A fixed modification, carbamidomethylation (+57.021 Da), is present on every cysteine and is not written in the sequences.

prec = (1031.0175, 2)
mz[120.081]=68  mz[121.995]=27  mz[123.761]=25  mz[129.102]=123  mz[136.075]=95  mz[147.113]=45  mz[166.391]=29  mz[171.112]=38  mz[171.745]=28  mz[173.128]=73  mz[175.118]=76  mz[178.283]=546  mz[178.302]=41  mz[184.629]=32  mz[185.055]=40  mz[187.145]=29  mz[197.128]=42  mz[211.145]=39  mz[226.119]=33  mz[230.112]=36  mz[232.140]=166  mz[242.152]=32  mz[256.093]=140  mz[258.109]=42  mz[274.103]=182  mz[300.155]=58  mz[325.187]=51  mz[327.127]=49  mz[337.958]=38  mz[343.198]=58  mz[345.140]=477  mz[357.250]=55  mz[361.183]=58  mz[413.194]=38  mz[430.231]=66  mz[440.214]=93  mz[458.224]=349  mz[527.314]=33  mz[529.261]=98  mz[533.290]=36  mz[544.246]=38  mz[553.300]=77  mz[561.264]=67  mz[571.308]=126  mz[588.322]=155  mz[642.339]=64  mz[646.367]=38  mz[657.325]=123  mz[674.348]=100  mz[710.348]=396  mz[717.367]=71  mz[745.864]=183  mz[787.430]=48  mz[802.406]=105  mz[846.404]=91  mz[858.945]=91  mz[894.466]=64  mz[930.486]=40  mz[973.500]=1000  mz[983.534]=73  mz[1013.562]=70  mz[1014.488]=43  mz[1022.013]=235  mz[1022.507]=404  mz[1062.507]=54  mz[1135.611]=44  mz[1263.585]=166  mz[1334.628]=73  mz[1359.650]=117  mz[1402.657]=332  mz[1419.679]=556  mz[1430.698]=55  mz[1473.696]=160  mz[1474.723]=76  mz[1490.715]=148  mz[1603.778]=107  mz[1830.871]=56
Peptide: DSAALLAPLFSEEEAREGR, very strong
Calculated mass: 2060.0174 Da | Precursor mass error: +1.5 ppm | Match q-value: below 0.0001 | Precursor neutral mass: 2060.020 Da
Assignments: 175.118 -> y1, 232.140 -> y2, 361.183 -> y3, 588.322 -> y5, 717.367 -> y6, 846.404 -> y7, 1419.679 -> y12, 710.348 -> y12²⁺, 1490.715 -> y13, 745.864 -> y13²⁺, 802.406 -> y14²⁺, 858.945 -> y15²⁺, 894.466 -> y16²⁺, 973.500 -> y18²⁺, 274.103 -> b3, 345.140 -> b4, 458.224 -> b5, 571.308 -> b6, 642.339 -> b7, 1473.696 -> b14, 1402.657 -> y12-NH3, 185.055 -> b2-H2O, 256.093 -> b3-H2O, 327.127 -> b4-H2O, 440.214 -> b5-H2O, 553.300 -> b6-H2O, 430.231 -> a5, 1022.013 -> precursor-H2O²⁺, 1022.507 -> precursor-NH3²⁺, 211.145 -> int(PL), 230.112 -> int(SAA), 343.198 -> int(SAAL), 120.081 -> imm F

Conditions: Sample origin: Mus musculus. Sample details: material: chromatoid body from testis; genotype: Smg6 germ-cell conditional knockout (Ngn3-Cre); extract: DDX4 immunoprecipitation (chromatoid body isolation). Proteins were digested with trypsin. Peptides were fragmented with HCD and the spectra were recorded on LTQ Orbitrap Elite.